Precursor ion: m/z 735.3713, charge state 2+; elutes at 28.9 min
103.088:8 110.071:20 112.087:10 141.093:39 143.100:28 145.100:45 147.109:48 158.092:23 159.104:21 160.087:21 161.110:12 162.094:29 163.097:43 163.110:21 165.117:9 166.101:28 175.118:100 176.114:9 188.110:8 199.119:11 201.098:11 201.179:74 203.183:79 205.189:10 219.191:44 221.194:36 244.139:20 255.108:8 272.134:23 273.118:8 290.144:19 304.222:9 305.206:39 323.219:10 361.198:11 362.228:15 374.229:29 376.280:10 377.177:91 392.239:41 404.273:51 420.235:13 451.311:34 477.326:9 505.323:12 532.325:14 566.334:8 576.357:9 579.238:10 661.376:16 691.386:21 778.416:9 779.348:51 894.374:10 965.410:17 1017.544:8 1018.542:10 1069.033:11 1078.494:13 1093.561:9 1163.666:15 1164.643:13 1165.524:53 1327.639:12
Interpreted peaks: y1 +R at 175.12, y2 +N[Deamidated] at 290.14, y3 +S at 377.18, y5 +SD at 579.24, y7 +SL at 779.35, y8 +D at 894.37, y9 +A at 965.41, y10 +I at 1078.49, b1 +[iTRAQ8plex]-S at 392.24, b2 +I at 505.32, b3 +A at 576.36, b4 +D at 691.39, b5 +S at 778.42, b8 +LSD at 1093.56, y1-17 at 158.09, y2-18 at 272.13, y2-17 at 273.12, a2 at 477.33, imm R-17 at 112.09
Plausible peptides:
#1 [iTRAQ8plex]-SIADSLSDSN[Deamidated]R	confident
Molecular formula: C52[13C]7H100N17[15N]O25
Theoretical neutral mass: 1468.7312 Da
Share of listed intensity explained: 31%
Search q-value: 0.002
Neutral mass: 1468.728 Da
Order not shown by the fragments: S7-D8

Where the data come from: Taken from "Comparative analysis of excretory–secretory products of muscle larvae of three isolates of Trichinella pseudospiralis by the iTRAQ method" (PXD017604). Species: Trichinella pseudospiralis. The digestion used trypsin. Spectrometer: Q Exactive.